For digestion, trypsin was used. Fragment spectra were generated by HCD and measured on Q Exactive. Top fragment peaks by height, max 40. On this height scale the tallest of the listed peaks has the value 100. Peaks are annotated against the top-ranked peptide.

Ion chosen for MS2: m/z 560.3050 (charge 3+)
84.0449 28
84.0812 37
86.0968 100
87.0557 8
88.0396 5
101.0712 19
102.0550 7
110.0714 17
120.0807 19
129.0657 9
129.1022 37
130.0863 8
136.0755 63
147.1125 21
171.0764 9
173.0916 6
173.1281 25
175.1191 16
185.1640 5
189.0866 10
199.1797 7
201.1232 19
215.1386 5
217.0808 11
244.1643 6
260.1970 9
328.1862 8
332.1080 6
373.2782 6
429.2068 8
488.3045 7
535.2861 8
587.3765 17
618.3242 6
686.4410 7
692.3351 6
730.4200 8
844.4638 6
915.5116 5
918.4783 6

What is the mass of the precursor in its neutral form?
1677.893 Da, where the mass equals 3 times (m/z − 1.00728).

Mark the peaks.
  147.1125 y1 +K
  260.1970 y2 +I
  373.2782 y3 +L
  488.3045 y4 +D
  587.3765 y5 +V
  686.4410 y6 +V
  915.5116 y8 +ND
  535.2861 b5
  129.1022 y1-H2O
  130.0863 y1-NH3
  618.3242 b6-H2O
  328.1862 internal-VDL
  84.0449 Imm-Q-NH3
  84.0812 Imm-K-NH3
  86.0968 Imm-L/I
  87.0557 Imm-N
  88.0396 Imm-D
  101.0712 Imm-Q
  136.0755 Imm-Y

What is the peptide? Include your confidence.
KVSGYTQNDVVDLIK
Match confidence: 0.99

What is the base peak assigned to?
m/z 86.0968 is due to Imm-L/I, that is, the immonium ion of leucine or isoleucine.

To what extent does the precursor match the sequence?
Since the calculated m/z is 560.3052, the error works out to -0.3 ppm.

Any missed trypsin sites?
Yes, 1; the enzyme did not cut after K1.

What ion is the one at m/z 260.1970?
The ion observed at m/z 260.1970 is y2. It represents the last 2 residues (IK), charge 1+.